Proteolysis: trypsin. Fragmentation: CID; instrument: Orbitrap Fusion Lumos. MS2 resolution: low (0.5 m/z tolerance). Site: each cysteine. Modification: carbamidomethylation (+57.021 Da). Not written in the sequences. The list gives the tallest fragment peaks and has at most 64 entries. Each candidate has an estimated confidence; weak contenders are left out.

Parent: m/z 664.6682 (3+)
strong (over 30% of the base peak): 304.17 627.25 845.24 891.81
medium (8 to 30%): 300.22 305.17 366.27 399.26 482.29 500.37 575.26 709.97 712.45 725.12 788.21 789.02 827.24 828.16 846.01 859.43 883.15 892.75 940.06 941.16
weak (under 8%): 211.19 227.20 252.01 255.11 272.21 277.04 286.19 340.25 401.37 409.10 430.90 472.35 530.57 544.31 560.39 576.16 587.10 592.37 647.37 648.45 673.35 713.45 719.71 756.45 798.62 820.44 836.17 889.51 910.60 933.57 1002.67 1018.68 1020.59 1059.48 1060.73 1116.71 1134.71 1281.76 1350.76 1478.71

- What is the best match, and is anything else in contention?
  * LPEGFEFLSLFHGVDER	99%

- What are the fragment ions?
  304.17: y2; 575.26: y5; 712.45: y6; 859.43: y7; 1059.48: y9; 530.57: y9^2+; 587.10: y10^2+; 725.12: y12^2+; 798.62: y13^2+; 827.24: y14^2+; 891.81: y15^2+; 940.06: y16^2+; 627.25: y16^3+; 211.19: b2; 340.25: b3; 544.31: b5; 673.35: b6; 820.44: b7; 933.57: b8; 1020.59: b9; 845.24: b15^2+; 286.19: y2-18; 500.37: y4-18; 576.16: y5 isotope; 713.45: y6 isotope